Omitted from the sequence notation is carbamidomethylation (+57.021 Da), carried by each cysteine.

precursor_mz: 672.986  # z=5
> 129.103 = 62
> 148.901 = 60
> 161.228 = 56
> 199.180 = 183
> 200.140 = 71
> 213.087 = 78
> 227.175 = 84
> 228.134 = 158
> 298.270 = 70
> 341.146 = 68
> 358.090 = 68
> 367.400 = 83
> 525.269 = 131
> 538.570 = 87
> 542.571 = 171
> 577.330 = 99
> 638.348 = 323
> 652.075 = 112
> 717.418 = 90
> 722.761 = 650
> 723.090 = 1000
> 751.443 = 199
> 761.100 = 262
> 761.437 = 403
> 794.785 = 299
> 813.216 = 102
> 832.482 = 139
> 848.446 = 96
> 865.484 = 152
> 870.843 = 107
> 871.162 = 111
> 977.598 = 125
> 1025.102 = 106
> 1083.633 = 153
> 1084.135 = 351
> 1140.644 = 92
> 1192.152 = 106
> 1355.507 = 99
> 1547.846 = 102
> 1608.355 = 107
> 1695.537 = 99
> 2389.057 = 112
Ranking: {"LLGPDAAINLTDPDGALAKRLLLQLEATKNSK selected as M+1": 0.90}
Formula: C148H255N41O47 | Protein's organism: Homo sapiens | Neutral mass: 3359.894 Da (M+1 peak) | Order not shown by the fragments: G3-A7, P13-D14, G15-A27, T28-K32
Marked peaks: 129.103 -> y1-H2O, 199.180 -> a2, 200.140 -> internal AK, 213.087 -> internal PD, 227.175 -> b2, 228.134 -> internal IN, 341.146 -> internal GPDA, 525.269 -> internal PDGALA, 577.330 -> y5, 638.348 -> b7, 652.075 -> y18+++, 722.761 -> y20+++, 723.090 -> y20+++ isotope, 751.443 -> b8, 761.100 -> y21+++, 761.437 -> y21+++ isotope, 794.785 -> y22+++, 832.482 -> y23+++, 848.446 -> b9-NH3, 865.484 -> b9, 977.598 -> y18++, 1083.633 -> y20++, 1084.135 -> y20++ isotope

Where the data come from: The sample derives from Homo sapiens. The protease used was trypsin. Peptide fragmentation: HCD.